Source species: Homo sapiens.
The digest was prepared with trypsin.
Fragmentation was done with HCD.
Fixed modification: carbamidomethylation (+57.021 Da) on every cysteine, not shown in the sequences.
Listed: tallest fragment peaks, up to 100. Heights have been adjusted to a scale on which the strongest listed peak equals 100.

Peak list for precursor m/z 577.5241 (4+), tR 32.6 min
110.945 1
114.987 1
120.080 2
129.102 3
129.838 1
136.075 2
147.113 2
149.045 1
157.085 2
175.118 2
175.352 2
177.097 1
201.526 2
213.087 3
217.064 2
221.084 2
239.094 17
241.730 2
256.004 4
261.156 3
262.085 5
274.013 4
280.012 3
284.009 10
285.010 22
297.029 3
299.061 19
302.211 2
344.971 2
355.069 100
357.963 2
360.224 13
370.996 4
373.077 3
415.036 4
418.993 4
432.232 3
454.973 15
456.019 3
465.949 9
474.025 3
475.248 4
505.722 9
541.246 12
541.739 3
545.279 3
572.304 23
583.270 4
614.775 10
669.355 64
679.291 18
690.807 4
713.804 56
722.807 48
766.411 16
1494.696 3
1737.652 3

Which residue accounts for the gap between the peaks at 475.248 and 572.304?
The gap comes to 97.056. The residue that fits is proline (P), residue mass 97.053.

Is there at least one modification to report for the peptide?
Yes. Modification entry: oxidation on M1.

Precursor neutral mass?
The value is 2306.067 Da, the product of (m/z − 1.00728) and 4.

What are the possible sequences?
1. M(ox)NPKQEEHAFESPPPPDVGGK, probability 99%

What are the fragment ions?
120.080 -> imm(F) | 129.102 -> y1-H2O | 147.113 -> y1 | 213.087 -> int. PD | 261.156 -> y3 | 262.085 -> b2 | 360.224 -> y4 | 432.232 -> y9 2+ | 475.248 -> y5 | 505.722 -> b8 2+ | 541.246 -> b9 2+ | 572.304 -> y6 | 614.775 -> b10 2+ | 669.355 -> y7 | 679.291 -> b11 2+ | 713.804 -> b12-H2O 2+ | 722.807 -> b12 2+ | 766.411 -> y8

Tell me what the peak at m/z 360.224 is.
Identity of m/z 360.224: y4 - the last 4 residues (VGGK), charge 1+.

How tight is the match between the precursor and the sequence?
theoretical_mz=577.5232; error=+1.5 ppm.